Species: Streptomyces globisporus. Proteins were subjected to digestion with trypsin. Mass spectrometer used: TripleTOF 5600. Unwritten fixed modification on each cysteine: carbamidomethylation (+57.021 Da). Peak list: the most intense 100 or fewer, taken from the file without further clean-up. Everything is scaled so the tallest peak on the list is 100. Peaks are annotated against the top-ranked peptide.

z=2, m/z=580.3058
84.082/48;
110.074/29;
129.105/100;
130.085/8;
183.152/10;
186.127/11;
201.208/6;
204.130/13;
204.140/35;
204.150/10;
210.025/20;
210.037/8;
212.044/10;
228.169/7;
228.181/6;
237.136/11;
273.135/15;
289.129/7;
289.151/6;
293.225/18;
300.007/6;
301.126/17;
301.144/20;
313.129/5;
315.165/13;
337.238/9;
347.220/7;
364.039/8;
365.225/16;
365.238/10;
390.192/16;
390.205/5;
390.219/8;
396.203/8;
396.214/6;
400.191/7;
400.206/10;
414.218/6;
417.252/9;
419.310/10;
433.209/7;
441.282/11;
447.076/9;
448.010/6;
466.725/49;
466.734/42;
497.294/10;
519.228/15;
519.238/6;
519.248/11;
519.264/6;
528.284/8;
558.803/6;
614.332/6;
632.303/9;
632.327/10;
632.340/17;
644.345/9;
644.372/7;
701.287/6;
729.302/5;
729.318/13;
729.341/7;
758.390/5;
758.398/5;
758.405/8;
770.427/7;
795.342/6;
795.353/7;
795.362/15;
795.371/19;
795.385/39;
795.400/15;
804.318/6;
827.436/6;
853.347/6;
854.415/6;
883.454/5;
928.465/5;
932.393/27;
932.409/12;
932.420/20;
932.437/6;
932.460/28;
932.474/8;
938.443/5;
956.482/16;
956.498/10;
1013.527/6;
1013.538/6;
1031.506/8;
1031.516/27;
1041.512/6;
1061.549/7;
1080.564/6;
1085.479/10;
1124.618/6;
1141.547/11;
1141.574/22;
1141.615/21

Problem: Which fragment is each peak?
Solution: 110.07 = immonium H; 130.09 = y1-NH3; 204.13 = y2; 228.17 = b2; 315.17 = y3-H2O; 337.24 = a3; 347.22 = b3-H2O; 365.23 = b3; 390.19 = y4; 414.22 = b7++; 466.73 = y8++; 519.24 = y5; 528.28 = b4; 632.33 = y6; 770.43 = b6; 795.39 = y7; 827.44 = b7; 932.44 = y8; 956.48 = b8; 1031.52 = y9

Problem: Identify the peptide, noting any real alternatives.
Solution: KVHYIEGEGK
Confidence: firm, 99%

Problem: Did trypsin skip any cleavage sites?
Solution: 1 in total, after K1.

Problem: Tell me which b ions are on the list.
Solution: b2, b3, b4, b6, b7 and b8.